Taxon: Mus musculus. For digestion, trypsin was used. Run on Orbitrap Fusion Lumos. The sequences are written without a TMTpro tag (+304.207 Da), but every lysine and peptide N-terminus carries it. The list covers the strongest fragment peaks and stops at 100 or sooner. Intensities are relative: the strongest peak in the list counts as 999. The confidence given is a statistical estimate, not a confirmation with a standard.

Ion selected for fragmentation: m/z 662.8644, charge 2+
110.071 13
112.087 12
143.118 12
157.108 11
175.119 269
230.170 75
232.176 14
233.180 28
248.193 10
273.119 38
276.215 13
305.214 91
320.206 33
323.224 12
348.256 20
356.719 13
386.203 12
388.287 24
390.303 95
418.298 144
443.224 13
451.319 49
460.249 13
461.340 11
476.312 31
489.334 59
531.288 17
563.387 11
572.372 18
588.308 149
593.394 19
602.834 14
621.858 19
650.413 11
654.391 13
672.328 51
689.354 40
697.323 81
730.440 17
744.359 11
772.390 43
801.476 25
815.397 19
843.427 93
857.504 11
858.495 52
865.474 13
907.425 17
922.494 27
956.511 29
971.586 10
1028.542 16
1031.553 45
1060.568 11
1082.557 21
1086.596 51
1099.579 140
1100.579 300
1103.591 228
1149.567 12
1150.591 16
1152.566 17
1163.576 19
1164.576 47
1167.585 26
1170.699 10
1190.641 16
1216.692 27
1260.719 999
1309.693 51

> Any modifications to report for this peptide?
Affirmative: oxidation on M3.

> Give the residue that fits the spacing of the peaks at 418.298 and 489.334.
Between the peaks lies a gap of 71.036, matching alanine (A), for which the residue mass is 71.037.

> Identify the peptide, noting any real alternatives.
LAM(+15.99)TGAGIDR
Confidence: 0.99
Also possible: none close

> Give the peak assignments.
mz,ion
112.09,imm. R-NH3
157.11,y1-H2O
175.12,y1
273.12,y2-NH3
305.21,cleaved tag
386.20,y3-NH3
390.30,a1
418.30,b1
443.22,y4-NH3
460.25,y4
461.34,a2
489.33,b2
531.29,y5
572.37,b3-CH4SO
588.31,y6
672.33,y7-NH3
689.35,y7
730.44,b5-CH4SO
772.39,y8-CH4SO
801.48,b6-CH4SO
843.43,y9-CH4SO
858.50,b7-CH4SO
865.47,b6
907.43,y9
922.49,b7
971.59,b8-CH4SO

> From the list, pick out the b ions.
b1, b2, b6 and b7.

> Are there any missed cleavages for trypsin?
It has none.